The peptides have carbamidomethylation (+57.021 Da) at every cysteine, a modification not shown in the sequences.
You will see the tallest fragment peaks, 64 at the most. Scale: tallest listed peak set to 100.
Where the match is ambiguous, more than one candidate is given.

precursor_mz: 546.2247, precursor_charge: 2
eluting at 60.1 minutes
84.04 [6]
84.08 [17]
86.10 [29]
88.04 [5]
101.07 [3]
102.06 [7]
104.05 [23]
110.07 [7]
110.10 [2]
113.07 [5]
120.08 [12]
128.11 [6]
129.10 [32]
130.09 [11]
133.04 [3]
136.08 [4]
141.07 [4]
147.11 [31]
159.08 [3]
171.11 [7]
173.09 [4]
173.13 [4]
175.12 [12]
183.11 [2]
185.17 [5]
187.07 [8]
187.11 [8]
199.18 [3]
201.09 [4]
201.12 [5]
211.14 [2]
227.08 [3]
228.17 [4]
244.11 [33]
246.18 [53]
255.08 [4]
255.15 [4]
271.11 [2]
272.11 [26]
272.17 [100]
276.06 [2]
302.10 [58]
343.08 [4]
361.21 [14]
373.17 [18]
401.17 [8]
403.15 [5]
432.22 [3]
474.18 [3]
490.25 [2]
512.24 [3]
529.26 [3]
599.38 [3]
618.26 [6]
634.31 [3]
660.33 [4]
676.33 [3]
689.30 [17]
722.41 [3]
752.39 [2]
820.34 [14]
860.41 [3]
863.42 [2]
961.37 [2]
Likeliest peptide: (+26.02)-NMMAACDPR - 85%
Theoretical neutral mass: 1090.4358 Da; Error: -0.9 ppm; Intensity explained: 38%; Bonds covered: 6 of 8; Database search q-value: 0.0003; Measured neutral mass: 1090.435 Da
Ion assignments: 88.04 -> imm(D), 104.05 -> imm(M), 113.07 -> a1, 133.04 -> imm(C(cam)), 141.07 -> b1, 175.12 -> y1, 244.11 -> a2, 255.08 -> b2-NH3, 255.15 -> y2-NH3, 272.11 -> b2, 272.17 -> y2, 403.15 -> b3, 474.18 -> b4, 618.26 -> y5, 689.30 -> y6, 820.34 -> y7

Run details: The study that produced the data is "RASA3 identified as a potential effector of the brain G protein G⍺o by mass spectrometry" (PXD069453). Material from Mus musculus was analysed. Experimental condition: material: whole brain lysate immunoprecipitate; treatment: anti-Gαo IP, GDP; dose: 100 µM nucleotide; extract: gel plug in-gel tryptic digest. Protease: trypsin. Recorded on Q Exactive Plus.